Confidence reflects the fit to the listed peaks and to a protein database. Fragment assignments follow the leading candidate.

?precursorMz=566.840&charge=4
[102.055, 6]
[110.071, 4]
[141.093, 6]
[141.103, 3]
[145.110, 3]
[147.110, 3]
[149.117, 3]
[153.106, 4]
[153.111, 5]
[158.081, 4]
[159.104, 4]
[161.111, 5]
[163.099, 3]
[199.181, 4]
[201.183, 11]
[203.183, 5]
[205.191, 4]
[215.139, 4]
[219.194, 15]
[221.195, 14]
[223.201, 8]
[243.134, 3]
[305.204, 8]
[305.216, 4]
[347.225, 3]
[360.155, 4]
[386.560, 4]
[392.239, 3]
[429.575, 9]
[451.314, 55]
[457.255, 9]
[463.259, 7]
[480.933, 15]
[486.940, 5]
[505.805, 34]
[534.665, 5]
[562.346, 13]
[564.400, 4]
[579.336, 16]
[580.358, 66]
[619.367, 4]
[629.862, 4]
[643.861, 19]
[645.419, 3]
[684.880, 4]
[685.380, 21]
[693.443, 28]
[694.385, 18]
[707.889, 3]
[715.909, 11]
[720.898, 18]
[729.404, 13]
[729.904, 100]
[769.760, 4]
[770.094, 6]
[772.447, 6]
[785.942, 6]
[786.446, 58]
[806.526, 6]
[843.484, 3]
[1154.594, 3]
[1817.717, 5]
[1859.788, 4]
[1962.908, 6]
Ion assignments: {"y1": 451.31, "y2": 580.36, "y3": 693.44, "y3(2+)": 347.23, "y4": 806.53, "b1": 392.24, "b4(2+)": 505.81, "b5(2+)": 579.34, "b6(2+)": 643.86, "b7(2+)": 694.39, "b8(2+)": 729.90, "b9(2+)": 786.45, "y2-H2O": 562.35, "b7-H2O(2+)": 685.38, "b8-H2O(2+)": 720.90, "IE-CO internal": 215.14, "IE internal": 243.13, "GEK[iTRAQ8plex] internal": 619.37, "imm. E": 102.06, "whole tag": 305.22}
Match: [iTRAQ8plex]-SGEK[iTRAQ8plex]FETALIEK[iTRAQ8plex] (prob. 99%)
Modifications: an iTRAQ 8-plex tag on the N-terminus, an iTRAQ 8-plex tag on K4 and an iTRAQ 8-plex tag on K12
Formula: C81[13C]21H170N23[15N]3O30
Neutral mass: 2263.331 Da
Order taken from the database: G2-K4

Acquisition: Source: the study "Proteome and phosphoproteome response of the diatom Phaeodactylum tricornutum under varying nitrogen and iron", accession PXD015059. The biological material was derived from Phaeodactylum tricornutum. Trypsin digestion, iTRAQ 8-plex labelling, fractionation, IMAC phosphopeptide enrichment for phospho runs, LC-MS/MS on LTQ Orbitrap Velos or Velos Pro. The sample: material: cells; fraction: fraction 3. Instrument of acquisition: LTQ Orbitrap Velos.